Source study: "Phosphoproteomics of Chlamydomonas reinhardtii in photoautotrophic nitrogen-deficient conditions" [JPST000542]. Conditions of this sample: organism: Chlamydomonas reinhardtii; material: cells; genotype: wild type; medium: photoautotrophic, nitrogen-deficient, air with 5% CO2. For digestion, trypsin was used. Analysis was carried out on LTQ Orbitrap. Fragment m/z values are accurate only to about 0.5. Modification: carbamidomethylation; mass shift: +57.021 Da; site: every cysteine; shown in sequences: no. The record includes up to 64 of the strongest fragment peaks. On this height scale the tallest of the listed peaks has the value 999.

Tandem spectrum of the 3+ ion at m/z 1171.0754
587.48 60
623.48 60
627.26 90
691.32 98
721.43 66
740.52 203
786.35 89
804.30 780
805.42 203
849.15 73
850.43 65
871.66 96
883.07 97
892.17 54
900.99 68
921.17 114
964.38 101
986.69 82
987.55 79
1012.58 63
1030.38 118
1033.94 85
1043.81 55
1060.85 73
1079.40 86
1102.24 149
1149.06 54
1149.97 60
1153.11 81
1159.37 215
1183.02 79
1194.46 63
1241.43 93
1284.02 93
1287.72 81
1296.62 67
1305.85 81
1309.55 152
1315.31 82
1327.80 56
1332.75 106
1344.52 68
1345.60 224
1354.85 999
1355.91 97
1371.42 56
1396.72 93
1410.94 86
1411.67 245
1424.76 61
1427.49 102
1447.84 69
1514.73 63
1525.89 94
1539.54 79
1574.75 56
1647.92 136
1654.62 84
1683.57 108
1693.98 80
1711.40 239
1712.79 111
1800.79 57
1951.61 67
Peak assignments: 849.15 y7 | 964.38 y8 | 1079.40 y9 | 1309.55 y11 | 1539.54 y13 | 1711.40 y15 | 1241.43 y21(2+) | 1305.85 y22(2+) | 1354.85 y23(2+) | 1410.94 y24(2+) | 1525.89 y26(2+) | 691.32 b6 | 804.30 b7 | 1030.38 b9 | 1427.49 b12 | 1800.79 b15 | 900.99 b15(2+) | 986.69 b17(2+) | 1102.24 b19(2+) | 1159.37 b20(2+) | 1396.72 b24(2+) | 1647.92 b28(2+) | 1951.61 y17-H2O | 1033.94 y18-H2O(2+) | 1345.60 y23-H2O(2+) | 786.35 b7-H2O | 1654.62 y14 or b14-NH3 | 805.42 b7 iso1
Candidate: RM(+15.99)GTNDLPET(+79.97)TDDEEGDDDDDDDEDEEEAK [60%]; RM(+15.99)GTNDLPETT(+79.97)DDEEGDDDDDDDEDEEEAK [40%]
Measured neutral mass: 3510.204 Da